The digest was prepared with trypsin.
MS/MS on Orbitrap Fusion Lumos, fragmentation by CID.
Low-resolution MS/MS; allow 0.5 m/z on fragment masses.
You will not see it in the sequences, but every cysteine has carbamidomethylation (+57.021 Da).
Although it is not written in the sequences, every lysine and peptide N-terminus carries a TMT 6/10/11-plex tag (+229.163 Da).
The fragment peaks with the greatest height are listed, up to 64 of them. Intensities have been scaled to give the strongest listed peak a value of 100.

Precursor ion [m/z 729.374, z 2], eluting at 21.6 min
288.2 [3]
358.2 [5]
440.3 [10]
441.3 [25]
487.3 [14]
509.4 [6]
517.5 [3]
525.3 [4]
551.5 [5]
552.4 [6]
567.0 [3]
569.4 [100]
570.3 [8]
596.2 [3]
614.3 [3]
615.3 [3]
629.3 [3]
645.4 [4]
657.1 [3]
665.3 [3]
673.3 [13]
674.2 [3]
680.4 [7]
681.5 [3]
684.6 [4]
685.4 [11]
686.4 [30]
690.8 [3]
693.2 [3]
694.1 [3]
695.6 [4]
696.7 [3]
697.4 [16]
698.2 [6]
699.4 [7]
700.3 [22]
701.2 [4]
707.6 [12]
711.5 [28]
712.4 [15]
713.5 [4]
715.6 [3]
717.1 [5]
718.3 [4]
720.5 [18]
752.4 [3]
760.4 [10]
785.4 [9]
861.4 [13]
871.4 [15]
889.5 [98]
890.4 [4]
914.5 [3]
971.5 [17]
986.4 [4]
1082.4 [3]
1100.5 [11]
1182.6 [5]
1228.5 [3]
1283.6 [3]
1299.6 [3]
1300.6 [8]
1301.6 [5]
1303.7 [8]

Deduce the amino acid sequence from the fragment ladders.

Precursor m/z 729.374 at 2+ works out to 1456.733 Da neutral mass.

In the y series, reading runs from the C-terminus and begins at water plus a proton (19.018):
y? 569.4: +550.4 = a gap (residues unknown)
y? 785.4: +216.0 = a gap (could be D + T, or E + S, in either order)
y? 914.5: +129.1 = E
y? 971.5: +57.0 = G
y? 1100.5: +129.0 = E
Step from the last y ion to MH+: 357.2 = Q with the terminal +229.16

Reading from the N-terminal end, the b series starts at a proton (1.007):
b2 487.3: +486.3 = a gap (could be A + W, or C(+57.02) + P, or E + Q, or R + T, after taking off the terminal +229.16, in either order)
b? 673.3: +186.0 = a gap (could be W, or A + D, or E + G, or S + V, in either order)
b? 760.4: +87.1 = S
b? 889.5: +129.1 = E
b? 986.4: +96.9 = P
b? 1182.6: +196.2 = a gap (could be P + V, in either order)
b? 1283.6: +101.0 = T
Gap between the last b ion and the whole peptide (MH+, less water): 156.1 = R

So far the sequence reads QEGESEP(196.2 Da)TR, with masses in place of the unread parts.

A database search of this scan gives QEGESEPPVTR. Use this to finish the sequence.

196.2 = PV (calculated 196.121)
Whole peptide: calculated 1456.736 Da, measured 1456.733.

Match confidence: high
Marked peaks: 569.4: y_5, 785.4: y_7, 914.5: y_8, 971.5: y_9, 1100.5: y_10, 487.3: b_2, 673.3: b_4, 760.4: b_5, 889.5: b_6, 986.4: b_7, 1182.6: b_9, 1283.6: b_10, 680.4: y_6-H2O, 1082.4: y_10-H2O, 871.4: b_6-H2O, 645.4: a_4, 861.4: a_6, 720.5: precursor-H2O^2, 570.3: y_5 13C, 674.2: b_4 13C, 890.4: b_6 13C